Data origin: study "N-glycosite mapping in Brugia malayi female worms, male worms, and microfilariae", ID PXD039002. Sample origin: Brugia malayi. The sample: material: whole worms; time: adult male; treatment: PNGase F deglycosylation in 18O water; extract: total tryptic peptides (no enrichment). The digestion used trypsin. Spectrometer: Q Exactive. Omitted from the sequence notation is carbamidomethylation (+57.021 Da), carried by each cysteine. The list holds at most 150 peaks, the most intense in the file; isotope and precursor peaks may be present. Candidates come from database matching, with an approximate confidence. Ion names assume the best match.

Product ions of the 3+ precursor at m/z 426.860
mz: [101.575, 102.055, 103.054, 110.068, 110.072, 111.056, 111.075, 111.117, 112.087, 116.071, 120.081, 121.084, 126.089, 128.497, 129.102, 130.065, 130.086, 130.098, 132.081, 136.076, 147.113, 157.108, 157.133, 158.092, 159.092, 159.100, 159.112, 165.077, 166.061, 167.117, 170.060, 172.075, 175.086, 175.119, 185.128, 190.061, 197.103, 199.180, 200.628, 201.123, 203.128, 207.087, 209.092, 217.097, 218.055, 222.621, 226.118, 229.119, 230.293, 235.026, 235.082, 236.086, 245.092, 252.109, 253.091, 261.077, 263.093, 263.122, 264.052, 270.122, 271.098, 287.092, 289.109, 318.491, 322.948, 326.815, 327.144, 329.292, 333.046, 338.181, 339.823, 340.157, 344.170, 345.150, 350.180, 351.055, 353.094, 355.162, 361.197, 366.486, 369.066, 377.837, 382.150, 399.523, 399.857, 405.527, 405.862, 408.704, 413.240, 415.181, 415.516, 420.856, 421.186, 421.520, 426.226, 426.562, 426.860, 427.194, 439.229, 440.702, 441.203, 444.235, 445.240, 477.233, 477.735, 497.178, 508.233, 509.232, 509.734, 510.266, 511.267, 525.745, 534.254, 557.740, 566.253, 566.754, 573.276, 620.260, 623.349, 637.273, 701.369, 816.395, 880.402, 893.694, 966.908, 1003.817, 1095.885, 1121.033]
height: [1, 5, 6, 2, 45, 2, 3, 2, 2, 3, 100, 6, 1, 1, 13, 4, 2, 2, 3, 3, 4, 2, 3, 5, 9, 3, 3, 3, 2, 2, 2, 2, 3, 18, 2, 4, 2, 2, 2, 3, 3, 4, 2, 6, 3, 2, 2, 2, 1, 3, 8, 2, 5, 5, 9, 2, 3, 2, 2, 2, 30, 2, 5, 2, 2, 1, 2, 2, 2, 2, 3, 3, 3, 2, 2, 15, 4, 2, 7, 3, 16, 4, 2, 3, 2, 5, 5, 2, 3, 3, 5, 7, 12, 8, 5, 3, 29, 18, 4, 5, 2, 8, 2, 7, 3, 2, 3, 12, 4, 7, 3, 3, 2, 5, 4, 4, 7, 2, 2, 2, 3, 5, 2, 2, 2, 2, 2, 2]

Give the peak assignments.
175.119 is y1 +R, 361.197 is y2 +W, 508.233 is y3 +M[+15.9949], 637.273 is y4 +E, 880.402 is y6 +DK, 440.702 is y6^2+, 509.232 is y7^2+ +H, 339.823 is y7^3+, 566.253 is y8^2+ +N, 377.837 is y8^3+, 157.108 is y1-18, 158.092 is y1-17, 344.170 is y2-17, 444.235 is y3-64, 573.276 is y4-64, 701.369 is y5-64, 816.395 is y6-64, 408.704 is y6-64^2+, 477.233 is y7-64^2+, 534.254 is y8-64^2+, 557.740 is y8-17^2+, 245.092 is b2-17, 382.150 is b3-17, 497.178 is b4-17, 405.527 is parent-64^3+, 420.856 is parent-18^3+, 421.186 is parent-17^3+, 426.860 is parent^3+, 252.109 is internal-NH, 253.091 is internal-HD, 102.055 is E immonium, 110.072 is H immonium, 112.087 is R-17 immonium, 120.081 is F immonium, 159.092 is W immonium, 111.075 is H immonium isotope, 121.084 is F immonium isotope, 340.157 is y7^3+ isotope, 405.862 is parent-64^3+ isotope, 421.520 is parent-17^3+ isotope, 427.194 is parent^3+ isotope, 441.203 is y6^2+ isotope, 445.240 is y3-64 isotope, 477.735 is y7-64^2+ isotope, 509.734 is y7^2+ isotope, 566.754 is y8^2+ isotope

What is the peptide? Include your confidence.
{"FNHDKEM[+15.9949]WR": 0.99}